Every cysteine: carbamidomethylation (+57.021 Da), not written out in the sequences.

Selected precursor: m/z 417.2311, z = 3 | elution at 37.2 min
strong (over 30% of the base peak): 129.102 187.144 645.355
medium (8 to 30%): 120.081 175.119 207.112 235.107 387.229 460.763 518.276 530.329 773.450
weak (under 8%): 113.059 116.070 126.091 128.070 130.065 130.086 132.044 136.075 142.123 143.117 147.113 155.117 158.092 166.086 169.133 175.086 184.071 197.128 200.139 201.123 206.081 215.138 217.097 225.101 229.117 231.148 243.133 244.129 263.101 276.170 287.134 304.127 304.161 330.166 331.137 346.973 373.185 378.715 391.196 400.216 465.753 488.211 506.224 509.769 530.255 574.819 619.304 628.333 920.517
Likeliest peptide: TIDFKDILER - 99%
Molecular formula: C56H92N14O18 | Cleavages seen: 8 of 9 | Protein: Sortilin (SORT1, Q99523) | Location: 601-610 | Organism: Homo sapiens | Observed mass: 1248.671 Da
Peaks accounted for: {"175.119": "y1", "304.161": "y2", "530.329": "y4", "645.355": "y5", "773.450": "y6", "387.229": "y6++", "920.517": "y7", "460.763": "y7++", "518.276": "y8++", "574.819": "y9++", "215.138": "b2", "330.166": "b3", "158.092": "y1-NH3", "287.134": "y2-NH3", "400.216": "y3-NH3", "628.333": "y5-NH3", "378.715": "y6-NH3++", "197.128": "b2-H2O", "187.144": "a2", "201.123": "int. ID-CO", "229.117": "int. ID", "235.107": "int. DF-CO", "243.133": "int. LE", "244.129": "int. KD", "263.101": "int. DF", "276.170": "int. FK", "391.196": "int. DFK", "506.224": "int. DFKD", "120.081": "immonium F"}

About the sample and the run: Species of origin: Homo sapiens. Conditions of this sample: material: urine; clinical group: healthy; extract: protein fraction (ultrafiltration retentate, digested); fraction: fraction 6; method: LC-MS/MS, Q Exactive. These are HCD spectra.